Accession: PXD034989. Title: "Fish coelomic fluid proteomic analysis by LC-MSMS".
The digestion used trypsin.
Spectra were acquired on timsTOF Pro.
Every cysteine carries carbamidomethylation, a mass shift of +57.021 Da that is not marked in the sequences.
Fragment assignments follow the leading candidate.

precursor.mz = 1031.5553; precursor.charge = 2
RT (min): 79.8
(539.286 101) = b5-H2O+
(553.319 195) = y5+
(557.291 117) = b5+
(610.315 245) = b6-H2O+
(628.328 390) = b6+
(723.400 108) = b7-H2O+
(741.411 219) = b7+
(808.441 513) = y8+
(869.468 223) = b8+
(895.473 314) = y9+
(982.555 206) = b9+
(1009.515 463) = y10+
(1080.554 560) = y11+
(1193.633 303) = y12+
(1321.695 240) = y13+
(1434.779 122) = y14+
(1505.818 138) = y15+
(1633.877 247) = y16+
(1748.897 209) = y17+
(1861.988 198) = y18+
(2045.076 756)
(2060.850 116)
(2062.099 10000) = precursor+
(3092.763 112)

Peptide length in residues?
The peptide is 20 residues long.

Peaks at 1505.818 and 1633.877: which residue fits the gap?
Observed difference: 128.059. Matching residue: glutamine (Q). Residue mass: 128.059.

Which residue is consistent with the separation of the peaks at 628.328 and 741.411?
The residue matching the gap of 113.083 is leucine or isoleucine (L/I), residue mass 113.084.

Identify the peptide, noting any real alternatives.
SIIDQALQLANSPSAHALGR (99%)

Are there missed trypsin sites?
Missed cleavages: none.

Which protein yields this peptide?
Vitellogenin (vtg1, Q92093, Oncorhynchus mykiss), residues 746 to 765 (other genes whose proteins hold it: 32).

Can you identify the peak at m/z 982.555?
Peak m/z 982.555 -> b9+: the first 9 residues (SIIDQALQL), charge 1+.

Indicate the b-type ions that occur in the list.
b5, b6, b7, b8 and b9.